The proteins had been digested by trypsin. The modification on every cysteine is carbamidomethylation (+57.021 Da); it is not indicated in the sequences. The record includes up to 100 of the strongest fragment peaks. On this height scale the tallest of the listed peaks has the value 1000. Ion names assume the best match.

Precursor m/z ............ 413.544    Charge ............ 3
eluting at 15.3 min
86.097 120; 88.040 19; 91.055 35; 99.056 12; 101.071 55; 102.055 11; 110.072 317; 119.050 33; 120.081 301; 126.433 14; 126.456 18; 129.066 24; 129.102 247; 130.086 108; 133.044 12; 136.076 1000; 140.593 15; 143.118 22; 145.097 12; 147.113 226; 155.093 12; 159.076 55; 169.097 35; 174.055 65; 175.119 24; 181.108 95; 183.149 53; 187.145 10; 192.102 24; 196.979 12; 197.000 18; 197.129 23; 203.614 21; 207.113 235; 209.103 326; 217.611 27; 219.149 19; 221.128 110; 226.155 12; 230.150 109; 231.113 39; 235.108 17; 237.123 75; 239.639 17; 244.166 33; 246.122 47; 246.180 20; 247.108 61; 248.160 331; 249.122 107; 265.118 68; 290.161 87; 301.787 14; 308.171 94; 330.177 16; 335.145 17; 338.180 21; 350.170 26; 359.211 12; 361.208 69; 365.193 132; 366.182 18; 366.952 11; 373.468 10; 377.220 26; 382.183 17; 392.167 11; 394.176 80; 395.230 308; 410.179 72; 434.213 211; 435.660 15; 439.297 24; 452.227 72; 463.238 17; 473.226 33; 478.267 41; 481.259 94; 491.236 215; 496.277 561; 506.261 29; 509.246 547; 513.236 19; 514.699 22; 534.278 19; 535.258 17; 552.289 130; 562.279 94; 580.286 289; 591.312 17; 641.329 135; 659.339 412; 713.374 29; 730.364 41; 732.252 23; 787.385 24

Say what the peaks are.
147.113 is y1; 248.160 is y2; 395.230 is y3; 496.277 is y4; 659.339 is y5; 209.103 is b2; 308.171 is b3; 365.193 is b4; 452.227 is b5; 509.246 is b6; 580.286 is b7; 129.102 is y1-H2O; 130.086 is y1-NH3; 230.150 is y2-H2O; 377.220 is y3-H2O; 478.267 is y4-H2O; 239.639 is y4-H2O^2; 641.329 is y5-H2O; 290.161 is b3-H2O; 434.213 is b5-H2O; 217.611 is b5-H2O^2; 491.236 is b6-H2O; 246.122 is b6-H2O^2; 181.108 is a2; 552.289 is a7; 101.071 is int GA-CO; 129.066 is int GA; 207.113 is int AY-CO; 221.128 is int TF-CO; 231.113 is int TF-H2O; 235.108 is int AY; 237.123 is int YT-CO; 247.108 is int YT-H2O; 249.122 is int TF; 265.118 is int YT; 350.170 is int TFT; 513.236 is int YTFT; 110.072 is imm H; 120.081 is imm F; 136.076 is imm Y

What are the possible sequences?
HAVGSGAYTFTK
ID confidence: 99%

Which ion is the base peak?
The peak at m/z 136.076 comes from imm Y, that is, the immonium ion of tyrosine.

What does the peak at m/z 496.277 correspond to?
m/z 496.277 is due to y4, that is, the last 4 residues (TFTK), charge 1+.

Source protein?
Protein BCP1 (SMACR_04793, A0A8S9A6D5), residues 213 to 224.